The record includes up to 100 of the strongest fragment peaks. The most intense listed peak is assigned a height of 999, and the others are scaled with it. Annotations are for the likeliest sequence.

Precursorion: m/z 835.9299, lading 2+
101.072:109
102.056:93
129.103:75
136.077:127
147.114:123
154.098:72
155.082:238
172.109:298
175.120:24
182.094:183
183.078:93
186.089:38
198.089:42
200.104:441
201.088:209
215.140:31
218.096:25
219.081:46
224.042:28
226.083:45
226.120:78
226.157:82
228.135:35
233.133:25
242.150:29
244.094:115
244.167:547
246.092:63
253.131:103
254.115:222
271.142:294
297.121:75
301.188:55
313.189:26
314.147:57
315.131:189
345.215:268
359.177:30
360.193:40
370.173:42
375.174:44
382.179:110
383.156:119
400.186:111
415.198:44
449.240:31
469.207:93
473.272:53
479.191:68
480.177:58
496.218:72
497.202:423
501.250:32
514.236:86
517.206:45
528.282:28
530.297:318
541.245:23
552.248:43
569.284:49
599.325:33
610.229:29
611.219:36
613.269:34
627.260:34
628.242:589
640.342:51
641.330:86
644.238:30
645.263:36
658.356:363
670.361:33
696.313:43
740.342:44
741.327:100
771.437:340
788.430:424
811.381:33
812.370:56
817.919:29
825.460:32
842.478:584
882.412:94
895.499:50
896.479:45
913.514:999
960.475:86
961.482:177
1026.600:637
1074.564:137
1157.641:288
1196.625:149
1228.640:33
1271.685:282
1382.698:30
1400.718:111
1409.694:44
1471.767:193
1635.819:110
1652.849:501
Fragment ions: [(147.114, "y1"), (244.167, "y2"), (345.215, "y3"), (473.272, "y4"), (530.297, "y5"), (658.356, "y6"), (771.437, "y7"), (842.478, "y8"), (913.514, "y9"), (1026.600, "y10"), (1157.641, "y11"), (1271.685, "y12"), (1400.718, "y13"), (1471.767, "y14"), (200.104, "b2"), (271.142, "b3"), (400.186, "b4"), (129.103, "y1-H2O"), (226.157, "y2-H2O"), (640.342, "y6-H2O"), (641.330, "y6-NH3"), (895.499, "y9-H2O"), (182.094, "b2-H2O"), (183.078, "b2-NH3"), (253.131, "b3-H2O"), (254.115, "b3-NH3"), (382.179, "b4-H2O"), (383.156, "b4-NH3"), (496.218, "b5-H2O"), (497.202, "b5-NH3"), (627.260, "b6-H2O"), (628.242, "b6-NH3"), (740.342, "b7-H2O"), (741.327, "b7-NH3"), (811.381, "b8-H2O"), (812.370, "b8-NH3"), (882.412, "b9-H2O"), (1409.694, "b14-H2O"), (101.072, "a1"), (172.109, "a2"), (186.089, "internal QG"), (201.088, "internal AE"), (218.096, "internal NM-CO"), (226.083, "internal EN-H2O"), (242.150, "internal IQ"), (244.094, "internal EN"), (246.092, "internal NM"), (297.121, "internal AEN-H2O"), (313.189, "internal AIQ"), (314.147, "internal QGQ"), (315.131, "internal AEN"), (359.177, "internal NML"), (415.198, "internal QGQT"), (102.056, "immonium E")]
ID: QAAENMLAAIQGQTPK 0.50; else QAAENMIAAIQGQTPK 0.50
The I/L forms fit the peaks equally well.
Neutral mass: 1669.845 Da

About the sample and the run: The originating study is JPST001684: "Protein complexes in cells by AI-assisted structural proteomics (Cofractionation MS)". The sample originates from Bacillus subtilis subsp. subtilis str. 168. Conditions of this sample: strain: 168. Proteolysis was carried out with trypsin. Note that the instrument was Q Exactive.